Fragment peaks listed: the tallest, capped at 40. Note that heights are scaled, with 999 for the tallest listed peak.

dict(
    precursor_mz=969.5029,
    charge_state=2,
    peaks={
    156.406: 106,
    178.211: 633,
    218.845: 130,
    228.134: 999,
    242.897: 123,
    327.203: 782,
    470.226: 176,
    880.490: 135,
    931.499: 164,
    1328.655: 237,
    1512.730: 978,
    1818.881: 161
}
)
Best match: LNVVPSPDEFGLTVHADK - 60%
Neutral mass: 1936.991 Da
Fragment annotation:
b_2 228.134
b_3 327.203
y_12 1328.655
y_14 1512.730

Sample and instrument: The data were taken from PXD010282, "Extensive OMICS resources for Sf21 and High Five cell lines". Species listed for the study: Spodoptera frugiperda and Trichoplusia ni. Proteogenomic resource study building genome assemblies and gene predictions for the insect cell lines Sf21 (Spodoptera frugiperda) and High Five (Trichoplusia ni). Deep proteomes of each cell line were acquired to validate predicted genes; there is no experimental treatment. Conditions of this sample: strain: High Five; material: cells; extract: tryptic peptides, high pH reversed-phase prefractionated; method: MaxQuant Andromeda peak list, HCD FTMS. The digest was prepared with trypsin. Multiply charged fragments may be listed at their singly charged m/z, since the data were charge-deconvoluted.